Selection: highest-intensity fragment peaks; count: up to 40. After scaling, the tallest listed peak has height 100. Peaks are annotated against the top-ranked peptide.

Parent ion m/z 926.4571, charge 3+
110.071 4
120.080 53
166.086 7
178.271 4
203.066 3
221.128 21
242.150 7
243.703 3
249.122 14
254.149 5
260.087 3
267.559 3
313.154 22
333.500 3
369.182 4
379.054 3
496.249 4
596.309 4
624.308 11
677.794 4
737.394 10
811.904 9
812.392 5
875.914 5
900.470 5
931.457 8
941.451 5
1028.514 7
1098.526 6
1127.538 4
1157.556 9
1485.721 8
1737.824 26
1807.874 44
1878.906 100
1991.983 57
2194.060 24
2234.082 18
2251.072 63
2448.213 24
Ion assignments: 166.086 y(1); 313.154 y(2); 242.150 b(2); 624.308 b(6); 737.394 b(7); 1028.514 b(9); 1157.556 b(10); 1485.721 b(14); 811.904 b(15)^2+; 1807.874 b(17); 1878.906 b(18); 1991.983 b(19); 2194.060 b(21); 2251.072 b(22); 203.066 internal SD; 221.128 internal TF-CO; 249.122 internal TF; 260.087 internal SDG; 110.071 imm. H; 120.080 imm. F
Suggested sequence: LQSASHIYQETGGLHNAAISDGLTFF
Confidence: confident, 99%
Modifications: none; Calculated monoisotopic mass: 2776.3457 Da; Backbone bonds with an ion: 14 of 25; Source protein: Sulfur carrier protein FdhD (fdhD, P64120); Species: Staphylococcus aureus; Measured neutral mass: 2776.349 Da; Residues the ladder does not order: L1-Q2, S3-H6, Y8-Q9, T11-L14, N16-A17, S20-D21, L23-T24

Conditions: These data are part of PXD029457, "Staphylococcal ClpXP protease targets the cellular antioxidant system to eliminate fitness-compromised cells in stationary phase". Sample organism: Staphylococcus aureus. Digestion enzyme: trypsin. Acquired on Orbitrap Fusion Lumos.